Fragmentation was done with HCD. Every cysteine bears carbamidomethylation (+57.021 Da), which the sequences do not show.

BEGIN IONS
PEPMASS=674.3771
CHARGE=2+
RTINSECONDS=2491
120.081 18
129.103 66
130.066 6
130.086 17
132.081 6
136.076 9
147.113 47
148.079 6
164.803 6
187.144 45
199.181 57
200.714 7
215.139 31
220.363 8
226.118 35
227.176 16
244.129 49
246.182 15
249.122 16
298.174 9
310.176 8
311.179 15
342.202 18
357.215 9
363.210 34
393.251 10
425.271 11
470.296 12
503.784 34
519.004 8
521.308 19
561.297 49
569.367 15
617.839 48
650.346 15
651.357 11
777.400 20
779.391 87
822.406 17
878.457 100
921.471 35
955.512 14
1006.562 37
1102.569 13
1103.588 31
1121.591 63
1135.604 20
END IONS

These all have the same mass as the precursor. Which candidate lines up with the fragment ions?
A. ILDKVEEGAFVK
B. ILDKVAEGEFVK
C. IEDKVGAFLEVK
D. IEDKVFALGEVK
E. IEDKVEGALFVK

Select A (ILDKVEEGAFVK).

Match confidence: 0.99
Annotated peaks:
y1	147.113
y2	246.182
y3	393.251
y5	521.308
y6	650.346
y7	779.391
y8	878.457
y9	1006.562
y9++	503.784
y10	1121.591
y10++	561.297
y11++	617.839
b2	227.176
b3	342.202
b4	470.296
b5	569.367
b9	955.512
b10	1102.569
y1-H2O	129.103
y1-NH3	130.086
y10-H2O	1103.588
a2	199.181
DK internal	244.129
LDK internal	357.215
imm F	120.081